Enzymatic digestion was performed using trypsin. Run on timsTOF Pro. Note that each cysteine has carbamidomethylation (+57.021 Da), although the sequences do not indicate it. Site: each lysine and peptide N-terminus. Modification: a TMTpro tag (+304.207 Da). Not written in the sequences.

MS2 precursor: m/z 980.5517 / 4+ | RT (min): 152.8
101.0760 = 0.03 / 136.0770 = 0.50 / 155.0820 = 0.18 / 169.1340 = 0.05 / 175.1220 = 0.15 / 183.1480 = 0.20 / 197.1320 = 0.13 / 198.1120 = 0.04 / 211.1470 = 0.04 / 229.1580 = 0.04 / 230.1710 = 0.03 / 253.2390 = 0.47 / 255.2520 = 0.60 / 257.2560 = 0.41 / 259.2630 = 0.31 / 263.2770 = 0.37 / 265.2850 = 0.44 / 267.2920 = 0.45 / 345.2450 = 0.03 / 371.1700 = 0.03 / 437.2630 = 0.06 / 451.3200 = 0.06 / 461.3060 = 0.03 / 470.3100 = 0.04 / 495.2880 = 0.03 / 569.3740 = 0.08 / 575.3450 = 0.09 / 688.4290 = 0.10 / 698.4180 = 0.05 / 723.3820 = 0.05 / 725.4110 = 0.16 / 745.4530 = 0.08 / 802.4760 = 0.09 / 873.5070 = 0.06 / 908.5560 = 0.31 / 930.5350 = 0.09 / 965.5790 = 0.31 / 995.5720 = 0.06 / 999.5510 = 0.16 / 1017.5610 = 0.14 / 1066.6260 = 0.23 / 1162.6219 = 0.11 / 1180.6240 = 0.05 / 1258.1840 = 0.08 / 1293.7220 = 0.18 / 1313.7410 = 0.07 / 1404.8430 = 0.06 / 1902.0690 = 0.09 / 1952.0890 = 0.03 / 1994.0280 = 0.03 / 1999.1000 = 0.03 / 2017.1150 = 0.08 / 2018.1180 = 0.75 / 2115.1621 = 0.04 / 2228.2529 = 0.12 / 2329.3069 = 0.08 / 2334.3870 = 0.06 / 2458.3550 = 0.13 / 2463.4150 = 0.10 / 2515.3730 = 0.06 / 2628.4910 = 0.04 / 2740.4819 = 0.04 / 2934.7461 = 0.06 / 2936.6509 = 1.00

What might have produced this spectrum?
GVNIGGAGSYIYEKPLTEGPQITGPIEVPVVR (prob. 99%)

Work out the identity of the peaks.
- 175.12: y1
- 470.31: y4
- 569.37: y5
- 698.42: y6
- 908.56: y8
- 965.58: y9
- 1066.63: y10
- 1404.84: y13
- 1902.07: y18
- 2334.39: y19
- 2463.42: y20
- 1313.74: y21++
- 461.31: b2
- 575.35: b3
- 688.43: b4
- 745.45: b5
- 802.48: b6
- 873.51: b7
- 930.54: b8
- 1017.56: b9
- 1180.62: b10
- 1293.72: b11
- 2018.12: b14
- 2115.16: b15
- 2228.25: b16
- 2329.31: b17
- 2458.36: b18
- 2515.37: b19
- 1258.18: b19++
- 2740.48: b21
- 999.55: b9-H2O
- 1162.62: b10-H2O
- 155.08: int(GP)
- 725.41: int(YEK)
- 136.08: immonium Y